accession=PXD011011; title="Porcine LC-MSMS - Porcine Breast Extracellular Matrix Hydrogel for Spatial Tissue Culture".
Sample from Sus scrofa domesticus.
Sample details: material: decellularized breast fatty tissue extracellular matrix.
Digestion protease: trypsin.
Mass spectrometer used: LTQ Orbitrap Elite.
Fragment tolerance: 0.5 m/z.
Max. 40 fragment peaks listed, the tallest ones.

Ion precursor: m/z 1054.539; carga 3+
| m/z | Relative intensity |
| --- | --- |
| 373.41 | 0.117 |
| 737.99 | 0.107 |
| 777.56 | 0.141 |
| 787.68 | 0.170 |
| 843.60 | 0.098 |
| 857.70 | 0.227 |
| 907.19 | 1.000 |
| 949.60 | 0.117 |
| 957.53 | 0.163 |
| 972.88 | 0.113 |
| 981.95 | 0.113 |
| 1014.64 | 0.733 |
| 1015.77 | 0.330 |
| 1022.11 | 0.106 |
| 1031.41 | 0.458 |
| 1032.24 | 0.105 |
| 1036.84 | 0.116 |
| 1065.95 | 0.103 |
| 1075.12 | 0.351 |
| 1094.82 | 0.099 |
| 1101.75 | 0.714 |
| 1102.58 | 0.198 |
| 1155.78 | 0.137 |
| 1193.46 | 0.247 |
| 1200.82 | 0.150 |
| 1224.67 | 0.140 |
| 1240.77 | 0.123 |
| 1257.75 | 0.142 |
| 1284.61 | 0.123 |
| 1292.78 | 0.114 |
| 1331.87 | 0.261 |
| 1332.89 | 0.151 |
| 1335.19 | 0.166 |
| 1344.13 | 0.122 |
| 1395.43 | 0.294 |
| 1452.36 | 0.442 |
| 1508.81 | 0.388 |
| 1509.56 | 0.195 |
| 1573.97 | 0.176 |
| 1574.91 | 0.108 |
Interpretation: VTYLTAQGDPAEEVVGTVMVSGNQNDLLLK
Probability: 0.90
Modified residues: none
Theoretical neutral mass: 3160.5962 Da
Share of listed intensity explained: 73%
Bonds covered: 12 of 29
Observed mass: 3160.595 Da
Residues the ladder does not order: V1-T5, A6-Q7, G8-D9, P10-V14, G16-V18, Q24-L27, L28-K30
Fragment matches: 373.41 -> y3, 737.99 -> b14^2, 777.56 -> b7, 787.68 -> b15^2, 843.60 -> y7, 857.70 -> b17-H2O^2, 907.19 -> b18-H2O^2, 949.60 -> b9, 957.53 -> y8, 972.88 -> b19-H2O^2, 981.95 -> b19^2, 1014.64 -> y9, 1015.77 -> y9 M+1, 1022.11 -> b20-H2O^2, 1031.41 -> b20^2, 1065.95 -> b21-H2O^2, 1101.75 -> y10, 1102.58 -> y10 M+1, 1155.78 -> y22-H2O^2, 1193.46 -> y23^2, 1200.82 -> y11, 1292.78 -> y25^2, 1331.87 -> y12, 1332.89 -> y12 M+1, 1395.43 -> b27^2, 1573.97 -> b15, 1574.91 -> b15 M+1